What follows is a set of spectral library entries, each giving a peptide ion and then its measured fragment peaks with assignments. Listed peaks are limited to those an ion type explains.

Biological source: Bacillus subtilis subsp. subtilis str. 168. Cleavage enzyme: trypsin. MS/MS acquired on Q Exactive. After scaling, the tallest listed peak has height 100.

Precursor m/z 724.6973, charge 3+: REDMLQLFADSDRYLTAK
101.071 ... 16 [immonium Q]
120.081 ... 64 [immonium F]
129.102 ... 45 [y(1)-H2O]
130.086 ... 40 [y(1)-NH3]
136.076 ... 16 [immonium Y]
147.113 ... 60 [y(1)]
200.139 ... 10 [y(2)-H2O]
218.150 ... 50 [y(2)]
242.150 ... 7 [int. LQ]
319.199 ... 12 [y(3)]
376.226 ... 7 [y(6)^2]
401.179 ... 21 [b(3)]
532.218 ... 25 [b(4)]
645.303 ... 44 [b(5)]
773.362 ... 76 [b(6)]
886.446 ... 49 [b(7)]
953.506 ... 21 [y(8)]
1033.514 ... 4 [b(8)]
1068.539 ... 13 [y(9)]
1139.567 ... 36 [y(10)]
1219.576 ... 14 [b(10)]
1286.643 ... 27 [y(11)]
1399.728 ... 7 [y(12)]
1421.642 ... 6 [b(12)]
1577.735 ... 8 [b(13)]
1853.887 ... 20 [b(15)]
1926.935 ... 9 [a(16)]
1936.929 ... 13 [b(16)-H2O]
1954.933 ... 27 [b(16)]
1997.980 ... 21 [y(17)-H2O]
2025.980 ... 24 [b(17)]
2172.078 ... 100 [precursor]
Conf.: 99%

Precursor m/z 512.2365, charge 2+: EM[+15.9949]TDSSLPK
102.055 ... 9 [a(1)]
129.102 ... 46 [y(1)-H2O]
130.086 ... 10 [y(1)-NH3]
147.113 ... 25 [y(1)]
201.125 ... 11 [int. SL]
213.087 ... 17 [b(2)-CH4SO]
226.155 ... 10 [y(2)-H2O]
244.166 ... 100 [y(2)]
259.074 ... 35 [b(2)-H2O]
277.084 ... 5 [b(2)]
444.285 ... 6 [y(4)]
475.155 ... 6 [b(4)-H2O]
531.314 ... 12 [y(5)]
646.347 ... 5 [y(6)]
747.387 ... 18 [y(7)]
Conf.: 99%

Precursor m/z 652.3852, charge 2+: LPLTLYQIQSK
101.072 ... 3 [immonium Q]
129.102 ... 10 [y(1)-H2O]
130.087 ... 10 [y(1)-NH3]
136.076 ... 10 [immonium Y]
147.113 ... 12 [y(1)]
183.150 ... 100 [a(2)]
187.145 ... 8 [int. LT-CO]
197.130 ... 3 [int. LT-H2O]
211.144 ... 72 [b(2)]
215.140 ... 8 [int. LT]
234.146 ... 19 [y(2)]
292.131 ... 9 [int. YQ]
294.182 ... 13 [int. PLT-H2O]
312.193 ... 16 [int. PLT]
344.195 ... 6 [y(3)-H2O]
345.181 ... 6 [y(3)-NH3]
362.203 ... 15 [y(3)]
405.214 ... 9 [int. LYQ]
407.265 ... 11 [b(4)-H2O]
425.276 ... 12 [b(4)]
475.288 ... 15 [y(4)]
586.323 ... 6 [y(5)-NH3]
595.852 ... 6 [y(10)^2]
603.347 ... 5 [y(5)]
766.408 ... 40 [y(6)]
879.491 ... 15 [y(7)]
980.542 ... 40 [y(8)]
1093.620 ... 26 [y(9)]
1172.668 ... 23 [y(10)-H2O]
1190.669 ... 4 [y(10)]
Conf.: 99%